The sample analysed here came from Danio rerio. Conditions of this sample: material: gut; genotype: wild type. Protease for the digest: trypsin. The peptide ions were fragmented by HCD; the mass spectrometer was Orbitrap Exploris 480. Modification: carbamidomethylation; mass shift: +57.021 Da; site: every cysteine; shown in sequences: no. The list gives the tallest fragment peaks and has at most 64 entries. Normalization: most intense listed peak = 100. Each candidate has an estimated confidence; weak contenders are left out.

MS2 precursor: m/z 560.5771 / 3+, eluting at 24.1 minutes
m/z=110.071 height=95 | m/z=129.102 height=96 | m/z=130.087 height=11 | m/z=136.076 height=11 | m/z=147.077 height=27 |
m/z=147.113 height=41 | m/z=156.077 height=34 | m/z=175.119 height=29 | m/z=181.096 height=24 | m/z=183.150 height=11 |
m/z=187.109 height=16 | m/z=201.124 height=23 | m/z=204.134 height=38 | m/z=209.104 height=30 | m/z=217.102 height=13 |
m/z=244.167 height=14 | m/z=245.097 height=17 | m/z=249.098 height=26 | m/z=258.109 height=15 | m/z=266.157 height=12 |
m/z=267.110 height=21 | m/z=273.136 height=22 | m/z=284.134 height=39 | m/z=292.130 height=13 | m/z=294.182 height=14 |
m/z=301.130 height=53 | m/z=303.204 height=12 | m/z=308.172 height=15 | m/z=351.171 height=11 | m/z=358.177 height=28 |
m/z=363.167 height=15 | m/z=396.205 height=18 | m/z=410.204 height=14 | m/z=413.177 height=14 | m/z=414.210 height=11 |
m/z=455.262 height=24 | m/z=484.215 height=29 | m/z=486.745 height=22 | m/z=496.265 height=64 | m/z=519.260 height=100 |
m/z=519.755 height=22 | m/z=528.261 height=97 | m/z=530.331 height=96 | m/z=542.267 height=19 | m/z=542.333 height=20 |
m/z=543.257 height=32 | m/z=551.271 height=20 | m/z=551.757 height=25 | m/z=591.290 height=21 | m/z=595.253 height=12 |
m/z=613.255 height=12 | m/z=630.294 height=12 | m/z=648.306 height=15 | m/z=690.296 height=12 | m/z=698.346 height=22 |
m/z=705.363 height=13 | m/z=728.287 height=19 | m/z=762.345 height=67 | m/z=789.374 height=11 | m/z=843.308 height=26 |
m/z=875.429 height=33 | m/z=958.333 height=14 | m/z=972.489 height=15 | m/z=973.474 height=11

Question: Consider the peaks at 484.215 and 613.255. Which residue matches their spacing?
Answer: The residue mass of glutamate (E) is 129.043, which matches the gap of 129.040.

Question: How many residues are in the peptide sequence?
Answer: Its length is 14 residues.

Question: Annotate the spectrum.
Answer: immonium H = 110.071, y1 = 147.077, b2-H2O = 249.098, b2 = 267.110, y2 = 284.134, b7-H2O++ = 410.204, y3 = 413.177, y4 = 484.215, b5-H2O = 591.290, y5-H2O = 595.253, y5 = 613.255, b12-NH3++ = 690.296, b6-NH3 = 705.363, y6 = 728.287, y7 = 843.308, y8 = 958.333

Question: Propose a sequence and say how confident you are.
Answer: EHKVDLDDDEAEHQ
Estimated confidence: high, 99%